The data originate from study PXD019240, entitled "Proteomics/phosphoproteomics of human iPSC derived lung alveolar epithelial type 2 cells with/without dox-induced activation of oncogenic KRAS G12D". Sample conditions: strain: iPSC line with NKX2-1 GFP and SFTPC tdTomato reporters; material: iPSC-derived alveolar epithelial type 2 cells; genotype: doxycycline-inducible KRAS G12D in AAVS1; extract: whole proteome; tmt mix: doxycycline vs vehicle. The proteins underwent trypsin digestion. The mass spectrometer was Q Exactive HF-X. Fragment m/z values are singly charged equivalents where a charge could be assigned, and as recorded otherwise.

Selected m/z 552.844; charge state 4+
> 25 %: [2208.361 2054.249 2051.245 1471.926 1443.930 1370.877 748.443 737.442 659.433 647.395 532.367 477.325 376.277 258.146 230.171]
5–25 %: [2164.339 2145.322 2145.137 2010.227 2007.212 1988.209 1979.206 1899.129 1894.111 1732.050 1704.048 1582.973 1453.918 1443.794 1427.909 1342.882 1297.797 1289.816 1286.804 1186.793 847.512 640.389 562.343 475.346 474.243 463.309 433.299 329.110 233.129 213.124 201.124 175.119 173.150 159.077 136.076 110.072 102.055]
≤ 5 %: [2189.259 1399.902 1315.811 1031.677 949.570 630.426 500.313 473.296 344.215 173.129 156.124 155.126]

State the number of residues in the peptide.
The peptide has 12 residues.

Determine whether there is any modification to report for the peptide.
Yes. Reportable: a TMT 6/10/11-plex tag on the N-terminus, a TMT 6/10/11-plex tag on K3, a TMT 6/10/11-plex tag on K4 and a TMT 6/10/11-plex tag on K12.

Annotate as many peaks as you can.
376.28	y1
477.33	y2
640.39	y3
737.44	y4
344.22	b1
1186.79	b5
1370.88	b7
1471.93	b8
1732.05	b10
1453.92	b8-H2O
1342.88	a7
1443.93	a8
1704.05	a10
2208.36	p
136.08	immonium Y
230.17	cleaved tag

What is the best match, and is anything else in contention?
[+229.1629]-NAK[+229.1629]K[+229.1629]GPSTPYTK[+229.1629]
Probability: 0.99
Other possibilities: none

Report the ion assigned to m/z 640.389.
Peak m/z 640.389 -> y3: the last 3 residues (YTK), charge 1+.

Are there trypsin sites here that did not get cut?
Missed cleavage count: 2; located after K3 and K4.

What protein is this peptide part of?
SWI/SNF complex subunit SMARCC2 (SMARCC2, Q8TAQ2), residues 315 to 326.

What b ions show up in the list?
b1, b5, b7, b8 and b10.